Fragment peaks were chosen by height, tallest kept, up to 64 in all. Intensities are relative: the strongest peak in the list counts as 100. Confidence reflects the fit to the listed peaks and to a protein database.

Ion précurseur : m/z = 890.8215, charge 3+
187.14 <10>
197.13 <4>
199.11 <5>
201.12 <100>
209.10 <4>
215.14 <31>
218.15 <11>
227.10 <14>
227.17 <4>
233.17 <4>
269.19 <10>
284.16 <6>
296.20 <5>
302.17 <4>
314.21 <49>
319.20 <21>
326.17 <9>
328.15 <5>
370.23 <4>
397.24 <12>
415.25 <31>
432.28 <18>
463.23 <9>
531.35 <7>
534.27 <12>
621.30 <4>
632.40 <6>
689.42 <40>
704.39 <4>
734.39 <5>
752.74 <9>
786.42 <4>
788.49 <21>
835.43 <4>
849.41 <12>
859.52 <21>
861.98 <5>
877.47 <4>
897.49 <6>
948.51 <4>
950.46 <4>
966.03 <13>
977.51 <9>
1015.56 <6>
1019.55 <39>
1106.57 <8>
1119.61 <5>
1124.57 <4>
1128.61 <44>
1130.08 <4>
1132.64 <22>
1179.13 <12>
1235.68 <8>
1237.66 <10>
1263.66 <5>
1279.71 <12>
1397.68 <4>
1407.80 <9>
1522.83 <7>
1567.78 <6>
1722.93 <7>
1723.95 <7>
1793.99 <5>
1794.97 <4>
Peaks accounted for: 218.15 [y2], 319.20 [y3], 432.28 [y4], 531.35 [y5], 632.40 [y6], 689.42 [y7], 788.49 [y8], 859.52 [y9], 1019.55 [y10], 1132.64 [y11], 1279.71 [y12], 1407.80 [y13], 1522.83 [y14], 861.98 [y16++], 1793.99 [y17], 897.49 [y17++], 966.03 [y18++], 1015.56 [y19++], 1128.61 [y21++], 1179.13 [y22++], 786.42 [y22+++], 1235.68 [y23++], 201.12 [b2], 314.21 [b3], 415.25 [b4], 877.47 [b8], 948.51 [b9], 1263.66 [b12], 302.17 [y3-NH3], 1119.61 [y21-H2O++], 296.20 [b3-H2O], 397.24 [b4-H2O], 187.14 [int(LT-CO)], 197.13 [int(LT-H2O)], 199.11 [int(TP)], 209.10 [int(HA)], 215.14 [int(LT)], 227.10 [int(PE)], 227.17 [int(LL)], 326.17 [int(PEV)], 328.15 [int(TPE)], 463.23 [int(PEVH)], 534.27 [int(PEVHA)], 621.30 [int(PEVHAS)]
Putative peptide: SLLTPEVHASLDKFLC[Carbamidomethyl]AVGTVLTAK
Estimated probability: 0.99
Mods: carbamidomethylation on C16
Monoisotopic mass: 2669.4462 Da
Precursor error: -1.3 ppm
Intensity explained: 84%
Bonds covered: 20 of 24
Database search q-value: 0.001
Protein's organism: Taeniopygia guttata
Precursor neutral mass: 2669.443 Da
Cleavage: one end was not made by the enzyme

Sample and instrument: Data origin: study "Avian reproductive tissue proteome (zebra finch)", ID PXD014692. The sample derives from Taeniopygia guttata. The digestion used trypsin. Acquisition details: instrument Q Exactive, fragmentation HCD.